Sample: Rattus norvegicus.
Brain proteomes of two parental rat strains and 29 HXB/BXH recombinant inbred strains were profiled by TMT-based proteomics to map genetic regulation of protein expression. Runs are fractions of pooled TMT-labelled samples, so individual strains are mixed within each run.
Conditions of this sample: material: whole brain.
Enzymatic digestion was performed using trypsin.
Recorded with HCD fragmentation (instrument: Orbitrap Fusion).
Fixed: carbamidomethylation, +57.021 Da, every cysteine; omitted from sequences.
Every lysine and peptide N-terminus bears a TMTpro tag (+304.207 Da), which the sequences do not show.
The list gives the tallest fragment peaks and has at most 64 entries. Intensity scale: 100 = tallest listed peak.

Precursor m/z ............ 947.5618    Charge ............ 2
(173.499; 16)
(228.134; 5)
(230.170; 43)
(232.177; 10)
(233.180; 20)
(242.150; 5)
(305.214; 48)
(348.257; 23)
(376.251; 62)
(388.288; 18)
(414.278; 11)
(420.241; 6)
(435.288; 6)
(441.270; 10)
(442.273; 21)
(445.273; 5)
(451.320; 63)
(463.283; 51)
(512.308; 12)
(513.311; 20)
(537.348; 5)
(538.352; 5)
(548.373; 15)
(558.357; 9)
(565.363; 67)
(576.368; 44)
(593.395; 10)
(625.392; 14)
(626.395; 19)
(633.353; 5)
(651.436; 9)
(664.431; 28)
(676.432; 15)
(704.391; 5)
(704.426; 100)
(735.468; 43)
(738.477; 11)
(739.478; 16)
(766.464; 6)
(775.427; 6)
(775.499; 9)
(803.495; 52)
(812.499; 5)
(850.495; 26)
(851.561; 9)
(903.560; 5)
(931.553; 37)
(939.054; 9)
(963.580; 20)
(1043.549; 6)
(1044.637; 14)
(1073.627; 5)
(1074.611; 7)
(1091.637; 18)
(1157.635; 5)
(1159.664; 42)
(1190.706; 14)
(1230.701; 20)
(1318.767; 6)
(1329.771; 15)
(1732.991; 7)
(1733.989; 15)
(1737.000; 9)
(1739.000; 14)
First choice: ASLQVQLDAVNK [0.99]
Calculated monoisotopic mass: 1893.1181 Da; Backbone bonds with an ion: 11 of 11; Species: Rattus norvegicus; Neutral mass: 1893.109 Da
Annotation:
  704.426 b4
  565.363 y2
  451.320 y1
  376.251 b1
  803.495 b5
  463.283 b2
  305.214 tag ion
  576.368 b3
  735.468 y4
  1159.664 b8
  931.553 b6
  664.431 y3
  850.495 y5
  348.257 a1
  1230.701 b9
  963.580 y6
  1091.637 y7
  548.373 a3
  1329.771 b10
  676.432 a4
  1044.637 b7
  1190.706 y8
  939.054 parent-NH3++
  558.357 b3-H2O
  775.499 a5
  1074.611 y7-NH3
  435.288 a2
  1318.767 y9
  445.273 b2-H2O
  228.134 internal QV
  1073.627 y7-H2O
  242.150 internal LQ
  903.560 a6
Another precursor seems to contribute: HALIIYDDLSK, charge 2, m/z 948.56; its peaks: b2 513.311, y2 538.352, b3 626.395, y3 651.436, b4 739.478, y4 766.464, y7 1157.635